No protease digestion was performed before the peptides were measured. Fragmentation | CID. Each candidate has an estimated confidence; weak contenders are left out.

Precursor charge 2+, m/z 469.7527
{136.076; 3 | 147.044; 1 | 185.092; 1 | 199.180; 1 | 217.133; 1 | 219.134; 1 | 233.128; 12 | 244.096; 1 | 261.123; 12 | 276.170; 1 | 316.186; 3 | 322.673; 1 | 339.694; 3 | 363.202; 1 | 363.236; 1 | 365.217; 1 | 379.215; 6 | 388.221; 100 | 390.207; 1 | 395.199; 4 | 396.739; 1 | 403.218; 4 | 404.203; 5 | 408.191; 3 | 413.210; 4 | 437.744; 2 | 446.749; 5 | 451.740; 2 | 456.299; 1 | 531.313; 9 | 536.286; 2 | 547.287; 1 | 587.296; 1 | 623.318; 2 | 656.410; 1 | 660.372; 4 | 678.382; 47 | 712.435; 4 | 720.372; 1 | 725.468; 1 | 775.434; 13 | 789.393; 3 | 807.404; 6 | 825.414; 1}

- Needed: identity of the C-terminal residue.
  L/I (leucine or isoleucine).

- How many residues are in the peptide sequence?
  A total of 8 residues.

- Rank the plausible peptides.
  YPFKSPSI (confident)

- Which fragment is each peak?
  [(388.221, "y7++"), (678.382, "y6"), (775.434, "y7"), (261.123, "b2"), (233.128, "a2"), (531.313, "y5"), (379.215, "y7-H2O++"), (807.404, "b7"), (404.203, "b7++"), (403.218, "y4"), (395.199, "b7-H2O++"), (660.372, "y6-H2O"), (136.076, "imm Y"), (339.694, "y6++"), (316.186, "y3"), (408.191, "b3"), (789.393, "b7-H2O"), (536.286, "b4"), (623.318, "b5"), (219.134, "y2"), (720.372, "b6"), (363.202, "internal FKS"), (276.170, "internal FK"), (185.092, "internal SP")]

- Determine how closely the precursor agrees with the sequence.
  Taking 469.7527 as the calculated m/z, the error equals -0.1 ppm.